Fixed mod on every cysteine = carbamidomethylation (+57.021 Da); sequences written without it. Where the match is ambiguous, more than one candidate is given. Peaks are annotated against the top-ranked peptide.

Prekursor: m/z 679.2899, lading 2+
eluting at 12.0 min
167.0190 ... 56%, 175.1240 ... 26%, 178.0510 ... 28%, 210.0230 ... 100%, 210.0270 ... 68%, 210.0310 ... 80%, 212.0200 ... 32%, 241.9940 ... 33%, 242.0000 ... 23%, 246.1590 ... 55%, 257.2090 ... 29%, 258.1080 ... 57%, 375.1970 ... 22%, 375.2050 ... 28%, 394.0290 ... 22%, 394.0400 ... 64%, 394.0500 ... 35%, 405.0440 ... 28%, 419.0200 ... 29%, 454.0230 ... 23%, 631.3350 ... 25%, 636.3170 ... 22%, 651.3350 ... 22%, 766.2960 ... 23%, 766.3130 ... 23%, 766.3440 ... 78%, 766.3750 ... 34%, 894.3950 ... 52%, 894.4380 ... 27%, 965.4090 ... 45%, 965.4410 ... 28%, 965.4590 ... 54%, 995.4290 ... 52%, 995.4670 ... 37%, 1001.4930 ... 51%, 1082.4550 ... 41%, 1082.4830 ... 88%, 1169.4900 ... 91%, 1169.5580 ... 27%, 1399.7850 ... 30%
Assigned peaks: 246.1590 [y2]; 258.1080 [b3-H2O]; 375.1970 [y3]; 766.3440 [y6]; 894.3950 [y7]; 995.4290 [y8]; 1082.4830 [y9]; 1169.4900 [y10]
Interpretation: STSSTQDEFEAR, 0.99
Precursor error: -10.4 ppm
Share of listed intensity explained: 29%
Protein match: Catalase-peroxidase (katG, A0ABM9H6E3)
Position in protein: 681-692
Protein's organism: Streptomyces globisporus
Measured neutral mass: 1356.565 Da

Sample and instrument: Organism: Streptomyces globisporus. Streptomyces isolates from the rhizosphere of wild medicinal plants are screened for novel bioactive compounds, with shotgun proteomics used to support discovery and characterization. Isolates were grown in ISP-4 broth for three days and their intracellular proteins were profiled. Conditions of this sample: material: mycelium; setting: rhizosphere isolate of wild medicinal plants; medium: ISP-4 broth; time: 3 days growth; extract: intracellular proteins, tryptic digest. Protease for the digest: trypsin. MS instrument: TripleTOF 5600.